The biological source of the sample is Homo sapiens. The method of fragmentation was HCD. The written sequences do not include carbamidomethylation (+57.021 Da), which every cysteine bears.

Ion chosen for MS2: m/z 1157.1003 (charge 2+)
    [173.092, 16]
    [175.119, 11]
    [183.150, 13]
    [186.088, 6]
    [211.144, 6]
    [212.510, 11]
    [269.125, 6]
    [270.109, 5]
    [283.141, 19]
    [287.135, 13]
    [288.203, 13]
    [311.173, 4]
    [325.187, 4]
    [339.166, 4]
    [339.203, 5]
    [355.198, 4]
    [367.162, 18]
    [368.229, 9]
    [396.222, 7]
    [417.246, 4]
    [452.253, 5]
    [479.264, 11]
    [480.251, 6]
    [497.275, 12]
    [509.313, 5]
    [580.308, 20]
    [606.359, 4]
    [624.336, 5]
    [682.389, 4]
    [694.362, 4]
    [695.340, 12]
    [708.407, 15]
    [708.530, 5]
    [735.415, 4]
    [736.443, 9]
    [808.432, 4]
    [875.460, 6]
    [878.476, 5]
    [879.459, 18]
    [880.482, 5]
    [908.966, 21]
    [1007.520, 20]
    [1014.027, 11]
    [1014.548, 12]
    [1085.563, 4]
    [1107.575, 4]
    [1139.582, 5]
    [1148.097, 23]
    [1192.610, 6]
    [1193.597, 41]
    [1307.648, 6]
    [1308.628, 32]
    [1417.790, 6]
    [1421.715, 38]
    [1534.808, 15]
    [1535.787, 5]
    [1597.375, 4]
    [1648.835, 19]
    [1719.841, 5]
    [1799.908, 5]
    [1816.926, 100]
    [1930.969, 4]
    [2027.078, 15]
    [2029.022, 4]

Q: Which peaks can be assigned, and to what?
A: y1 (175.119) | y2 (288.203) | y3 (417.246) | y4 (580.308) | y5 (695.340) | y6 (808.432) | y7 (879.459) | y8 (1007.520) | y9 (1193.597) | y10 (1308.628) | y11 (1421.715) | y12 (1534.808) | y13 (1648.835) | y14 (1719.841) | y15 (1816.926) | y15^2 (908.966) | y17 (2027.078) | y17^2 (1014.027) | b2 (186.088) | b3 (287.135) | b5 (497.275) | y15-17 (1799.908) | b3-18 (269.125) | b3-17 (270.109) | b4-17 (367.162) | b5-18 (479.264) | b5-17 (480.251) | b9-17 (875.460) | parent-18^2 (1148.097) | internal-PL-28 (183.150) | internal-PL (211.144) | internal-PAN (283.141) | internal-LPAN (396.222) | internal-PANIL (509.313) | internal-PLPANI (606.359) | internal-PANILD (624.336)

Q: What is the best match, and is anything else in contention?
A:
1) QGTPLPANILDWQALN[+0.9840]YEIR	98%

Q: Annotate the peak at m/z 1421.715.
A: For m/z 1421.715, the assignment is y11: the last 11 residues (LDWQALNYEIR), charge 1+.

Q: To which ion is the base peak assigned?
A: m/z 1816.926 is y15: the last 15 residues (PANILDWQALNYEIR), charge 1+.

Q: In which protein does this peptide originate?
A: Serum amyloid P-component (APCS, P02743), residues 193 to 212.

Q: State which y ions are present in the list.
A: y1, y2, y3, y4, y5, y6, y7, y8, y9, y10, y11, y12, y13, y14, y15 and y17.